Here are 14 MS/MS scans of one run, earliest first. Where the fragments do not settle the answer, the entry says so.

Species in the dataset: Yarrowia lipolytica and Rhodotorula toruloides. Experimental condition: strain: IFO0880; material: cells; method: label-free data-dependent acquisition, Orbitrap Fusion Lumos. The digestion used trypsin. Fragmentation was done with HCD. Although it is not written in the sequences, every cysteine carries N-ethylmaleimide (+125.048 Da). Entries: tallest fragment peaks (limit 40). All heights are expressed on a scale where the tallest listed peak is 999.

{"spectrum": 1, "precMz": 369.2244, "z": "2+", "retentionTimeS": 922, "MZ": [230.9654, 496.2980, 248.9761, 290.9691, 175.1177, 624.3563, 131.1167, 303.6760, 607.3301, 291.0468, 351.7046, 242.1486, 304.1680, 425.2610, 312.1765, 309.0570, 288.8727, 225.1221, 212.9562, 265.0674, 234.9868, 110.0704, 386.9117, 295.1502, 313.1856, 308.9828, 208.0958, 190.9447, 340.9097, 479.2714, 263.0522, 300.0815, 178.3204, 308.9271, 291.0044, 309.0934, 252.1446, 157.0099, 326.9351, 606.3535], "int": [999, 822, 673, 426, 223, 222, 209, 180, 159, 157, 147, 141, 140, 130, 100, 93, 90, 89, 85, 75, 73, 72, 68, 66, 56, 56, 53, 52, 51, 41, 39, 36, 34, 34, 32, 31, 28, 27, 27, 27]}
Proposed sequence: unassigned

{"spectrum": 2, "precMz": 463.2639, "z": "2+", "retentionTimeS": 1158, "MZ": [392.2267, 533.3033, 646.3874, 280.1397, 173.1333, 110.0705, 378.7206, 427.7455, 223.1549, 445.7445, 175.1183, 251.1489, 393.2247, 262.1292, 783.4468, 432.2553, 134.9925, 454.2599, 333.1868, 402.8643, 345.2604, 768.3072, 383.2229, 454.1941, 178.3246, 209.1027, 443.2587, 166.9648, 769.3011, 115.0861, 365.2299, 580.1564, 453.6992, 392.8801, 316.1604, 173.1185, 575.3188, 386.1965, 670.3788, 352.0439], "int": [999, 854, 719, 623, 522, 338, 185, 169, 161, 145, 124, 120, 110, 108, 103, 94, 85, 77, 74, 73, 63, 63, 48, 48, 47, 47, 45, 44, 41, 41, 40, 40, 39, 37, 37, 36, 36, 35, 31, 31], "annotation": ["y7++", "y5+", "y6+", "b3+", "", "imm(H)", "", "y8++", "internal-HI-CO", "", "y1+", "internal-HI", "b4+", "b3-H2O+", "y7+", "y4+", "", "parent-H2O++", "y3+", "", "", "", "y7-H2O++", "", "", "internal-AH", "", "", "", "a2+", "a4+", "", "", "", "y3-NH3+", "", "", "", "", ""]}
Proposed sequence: AAHITVGTR
Assignment confidence: firm
Stretches of unproven order: G7-T8

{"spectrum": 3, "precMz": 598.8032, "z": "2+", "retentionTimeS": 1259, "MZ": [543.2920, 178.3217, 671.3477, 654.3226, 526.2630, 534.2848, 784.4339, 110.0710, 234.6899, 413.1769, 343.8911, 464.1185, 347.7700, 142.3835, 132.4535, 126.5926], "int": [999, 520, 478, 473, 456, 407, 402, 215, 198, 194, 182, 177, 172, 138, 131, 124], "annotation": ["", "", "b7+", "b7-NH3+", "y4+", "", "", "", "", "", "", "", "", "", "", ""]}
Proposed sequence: TGADGLRYSTR
Assignment confidence: speculative

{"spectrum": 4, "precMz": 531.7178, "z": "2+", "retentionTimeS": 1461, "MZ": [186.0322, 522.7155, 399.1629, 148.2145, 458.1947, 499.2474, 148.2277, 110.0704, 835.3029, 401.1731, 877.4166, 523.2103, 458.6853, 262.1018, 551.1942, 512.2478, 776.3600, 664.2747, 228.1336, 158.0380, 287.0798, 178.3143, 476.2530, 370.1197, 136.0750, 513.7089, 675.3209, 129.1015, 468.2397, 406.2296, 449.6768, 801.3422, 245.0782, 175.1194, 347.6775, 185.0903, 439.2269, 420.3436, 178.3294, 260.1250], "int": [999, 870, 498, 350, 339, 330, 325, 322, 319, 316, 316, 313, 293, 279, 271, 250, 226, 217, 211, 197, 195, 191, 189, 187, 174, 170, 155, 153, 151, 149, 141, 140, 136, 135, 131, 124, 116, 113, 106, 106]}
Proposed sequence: no confident match

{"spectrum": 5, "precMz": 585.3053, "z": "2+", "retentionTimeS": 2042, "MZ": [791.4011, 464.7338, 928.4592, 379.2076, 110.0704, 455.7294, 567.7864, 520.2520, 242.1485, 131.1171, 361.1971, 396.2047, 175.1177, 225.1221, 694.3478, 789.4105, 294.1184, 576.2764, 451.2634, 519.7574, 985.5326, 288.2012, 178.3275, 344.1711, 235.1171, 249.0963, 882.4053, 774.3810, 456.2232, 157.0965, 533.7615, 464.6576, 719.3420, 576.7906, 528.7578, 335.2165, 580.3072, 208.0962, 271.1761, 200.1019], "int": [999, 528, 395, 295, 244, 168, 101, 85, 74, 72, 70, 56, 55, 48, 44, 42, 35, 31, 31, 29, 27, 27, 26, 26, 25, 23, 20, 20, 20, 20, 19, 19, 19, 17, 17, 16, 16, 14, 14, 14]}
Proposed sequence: none found

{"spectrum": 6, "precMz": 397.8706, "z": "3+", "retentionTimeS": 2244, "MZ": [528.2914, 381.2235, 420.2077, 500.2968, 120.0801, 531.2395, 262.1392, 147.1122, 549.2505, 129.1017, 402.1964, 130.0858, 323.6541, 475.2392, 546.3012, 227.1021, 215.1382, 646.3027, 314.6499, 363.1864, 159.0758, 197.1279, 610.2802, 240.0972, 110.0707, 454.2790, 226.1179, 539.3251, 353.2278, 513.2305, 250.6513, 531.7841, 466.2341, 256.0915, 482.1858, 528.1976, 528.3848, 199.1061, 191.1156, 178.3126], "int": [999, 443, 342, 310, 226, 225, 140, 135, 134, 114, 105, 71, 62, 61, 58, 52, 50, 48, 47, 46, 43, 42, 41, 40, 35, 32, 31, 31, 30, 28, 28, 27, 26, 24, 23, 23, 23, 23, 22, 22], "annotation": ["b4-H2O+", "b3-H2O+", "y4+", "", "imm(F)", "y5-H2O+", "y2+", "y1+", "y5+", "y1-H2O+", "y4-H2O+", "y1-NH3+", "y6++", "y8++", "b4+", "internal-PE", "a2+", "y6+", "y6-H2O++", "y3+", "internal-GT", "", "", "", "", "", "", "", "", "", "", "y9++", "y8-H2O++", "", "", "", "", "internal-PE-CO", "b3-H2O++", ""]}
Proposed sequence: ELRFPEGTDK
Assignment confidence: firm
Stretches of unproven order: R3-F4

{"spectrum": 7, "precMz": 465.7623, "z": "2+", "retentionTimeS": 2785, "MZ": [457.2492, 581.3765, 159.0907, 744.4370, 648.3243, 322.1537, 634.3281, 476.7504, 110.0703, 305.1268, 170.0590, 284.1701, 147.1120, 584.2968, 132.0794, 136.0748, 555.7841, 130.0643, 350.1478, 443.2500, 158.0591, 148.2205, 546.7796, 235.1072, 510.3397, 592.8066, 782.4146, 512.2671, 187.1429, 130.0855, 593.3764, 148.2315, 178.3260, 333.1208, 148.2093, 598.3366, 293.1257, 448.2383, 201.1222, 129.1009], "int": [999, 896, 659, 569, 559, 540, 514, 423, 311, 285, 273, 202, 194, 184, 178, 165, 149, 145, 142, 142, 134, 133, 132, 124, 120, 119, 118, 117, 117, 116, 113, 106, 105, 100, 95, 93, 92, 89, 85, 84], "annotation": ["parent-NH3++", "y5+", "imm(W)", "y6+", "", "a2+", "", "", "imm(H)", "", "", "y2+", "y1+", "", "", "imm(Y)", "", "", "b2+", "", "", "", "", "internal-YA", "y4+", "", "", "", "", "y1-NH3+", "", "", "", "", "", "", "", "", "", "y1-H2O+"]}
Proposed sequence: WYALLHK
Assignment confidence: good
Stretches of unproven order: none

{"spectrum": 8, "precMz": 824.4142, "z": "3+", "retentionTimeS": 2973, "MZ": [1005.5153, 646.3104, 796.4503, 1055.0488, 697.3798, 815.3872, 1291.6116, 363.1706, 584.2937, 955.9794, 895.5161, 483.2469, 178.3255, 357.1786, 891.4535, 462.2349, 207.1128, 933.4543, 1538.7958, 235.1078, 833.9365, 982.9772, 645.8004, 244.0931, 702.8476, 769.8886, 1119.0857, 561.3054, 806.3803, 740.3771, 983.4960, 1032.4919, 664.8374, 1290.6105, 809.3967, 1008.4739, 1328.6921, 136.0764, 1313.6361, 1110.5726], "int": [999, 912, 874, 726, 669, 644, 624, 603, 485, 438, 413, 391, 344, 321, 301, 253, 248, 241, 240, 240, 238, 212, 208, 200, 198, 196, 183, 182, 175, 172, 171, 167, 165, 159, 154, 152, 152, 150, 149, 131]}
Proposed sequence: unassigned

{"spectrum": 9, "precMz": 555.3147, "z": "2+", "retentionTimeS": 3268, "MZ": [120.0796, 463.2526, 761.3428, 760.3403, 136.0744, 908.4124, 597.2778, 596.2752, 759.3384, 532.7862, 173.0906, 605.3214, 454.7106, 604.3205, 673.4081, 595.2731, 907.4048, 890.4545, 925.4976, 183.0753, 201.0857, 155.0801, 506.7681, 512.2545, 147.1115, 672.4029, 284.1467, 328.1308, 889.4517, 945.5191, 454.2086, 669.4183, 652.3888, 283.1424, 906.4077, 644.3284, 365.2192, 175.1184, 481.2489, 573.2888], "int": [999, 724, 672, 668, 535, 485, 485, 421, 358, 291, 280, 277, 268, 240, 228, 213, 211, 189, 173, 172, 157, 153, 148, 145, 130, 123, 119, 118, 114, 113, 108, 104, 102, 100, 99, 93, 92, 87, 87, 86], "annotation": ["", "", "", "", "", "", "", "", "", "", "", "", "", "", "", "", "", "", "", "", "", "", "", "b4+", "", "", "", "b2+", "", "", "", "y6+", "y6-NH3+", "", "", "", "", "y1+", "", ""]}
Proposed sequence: CVIAVARPR
Assignment confidence: fair

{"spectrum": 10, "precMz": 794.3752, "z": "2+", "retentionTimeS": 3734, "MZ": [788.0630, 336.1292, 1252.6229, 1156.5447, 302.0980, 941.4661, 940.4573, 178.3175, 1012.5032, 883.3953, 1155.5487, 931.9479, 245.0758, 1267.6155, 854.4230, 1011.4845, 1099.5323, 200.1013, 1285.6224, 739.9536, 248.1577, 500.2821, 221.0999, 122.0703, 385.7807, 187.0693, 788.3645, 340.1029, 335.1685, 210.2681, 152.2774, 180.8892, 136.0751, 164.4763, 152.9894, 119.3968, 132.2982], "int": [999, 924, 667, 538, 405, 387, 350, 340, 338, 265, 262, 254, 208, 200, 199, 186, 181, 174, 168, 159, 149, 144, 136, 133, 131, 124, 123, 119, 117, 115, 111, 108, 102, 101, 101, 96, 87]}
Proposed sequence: no confident match

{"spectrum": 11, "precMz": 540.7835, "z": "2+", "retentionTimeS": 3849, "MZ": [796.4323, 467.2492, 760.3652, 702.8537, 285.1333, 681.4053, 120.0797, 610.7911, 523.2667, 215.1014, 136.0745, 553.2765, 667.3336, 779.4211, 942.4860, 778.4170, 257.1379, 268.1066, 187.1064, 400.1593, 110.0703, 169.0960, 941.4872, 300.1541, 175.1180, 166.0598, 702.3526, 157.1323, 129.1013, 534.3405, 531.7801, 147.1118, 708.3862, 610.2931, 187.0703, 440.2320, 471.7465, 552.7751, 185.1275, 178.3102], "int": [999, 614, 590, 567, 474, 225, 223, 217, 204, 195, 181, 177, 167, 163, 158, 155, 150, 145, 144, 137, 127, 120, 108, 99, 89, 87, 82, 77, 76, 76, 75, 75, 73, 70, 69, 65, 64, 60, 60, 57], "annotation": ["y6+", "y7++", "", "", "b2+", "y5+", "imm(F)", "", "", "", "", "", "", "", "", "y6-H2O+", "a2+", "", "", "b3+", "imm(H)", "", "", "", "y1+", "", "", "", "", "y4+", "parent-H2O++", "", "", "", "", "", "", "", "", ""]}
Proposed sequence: FHDFVFLR
Assignment confidence: good
Stretches of unproven order: V5-L7

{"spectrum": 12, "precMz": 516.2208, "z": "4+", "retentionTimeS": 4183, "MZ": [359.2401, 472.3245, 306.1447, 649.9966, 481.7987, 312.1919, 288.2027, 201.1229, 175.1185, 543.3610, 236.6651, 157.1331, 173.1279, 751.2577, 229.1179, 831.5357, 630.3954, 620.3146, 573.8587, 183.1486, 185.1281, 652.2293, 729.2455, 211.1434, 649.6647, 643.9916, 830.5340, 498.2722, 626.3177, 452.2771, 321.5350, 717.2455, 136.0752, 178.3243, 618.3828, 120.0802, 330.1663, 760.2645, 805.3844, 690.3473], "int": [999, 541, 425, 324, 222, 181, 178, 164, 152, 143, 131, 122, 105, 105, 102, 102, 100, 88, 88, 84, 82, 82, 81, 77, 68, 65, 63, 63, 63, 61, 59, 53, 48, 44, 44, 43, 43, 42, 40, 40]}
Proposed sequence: unknown

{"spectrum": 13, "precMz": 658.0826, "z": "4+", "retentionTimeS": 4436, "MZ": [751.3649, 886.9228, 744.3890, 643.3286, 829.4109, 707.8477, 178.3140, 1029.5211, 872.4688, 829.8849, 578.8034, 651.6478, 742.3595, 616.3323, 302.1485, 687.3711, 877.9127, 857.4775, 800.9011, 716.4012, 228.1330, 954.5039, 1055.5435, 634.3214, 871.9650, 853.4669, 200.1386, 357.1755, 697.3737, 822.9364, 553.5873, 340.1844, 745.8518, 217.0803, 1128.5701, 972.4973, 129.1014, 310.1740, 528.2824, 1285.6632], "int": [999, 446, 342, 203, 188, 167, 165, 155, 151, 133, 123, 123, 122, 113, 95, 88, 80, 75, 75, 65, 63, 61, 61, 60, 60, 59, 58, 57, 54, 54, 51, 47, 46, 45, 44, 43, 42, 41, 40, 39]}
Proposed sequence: unassigned

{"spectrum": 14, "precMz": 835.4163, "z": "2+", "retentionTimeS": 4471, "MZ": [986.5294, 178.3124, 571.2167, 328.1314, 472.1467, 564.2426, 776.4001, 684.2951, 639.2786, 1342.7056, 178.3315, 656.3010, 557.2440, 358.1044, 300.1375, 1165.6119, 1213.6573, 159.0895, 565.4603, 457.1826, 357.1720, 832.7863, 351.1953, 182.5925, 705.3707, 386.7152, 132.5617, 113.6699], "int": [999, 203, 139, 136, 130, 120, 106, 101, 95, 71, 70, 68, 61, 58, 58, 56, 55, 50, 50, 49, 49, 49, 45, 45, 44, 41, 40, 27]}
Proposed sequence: no peptide assigned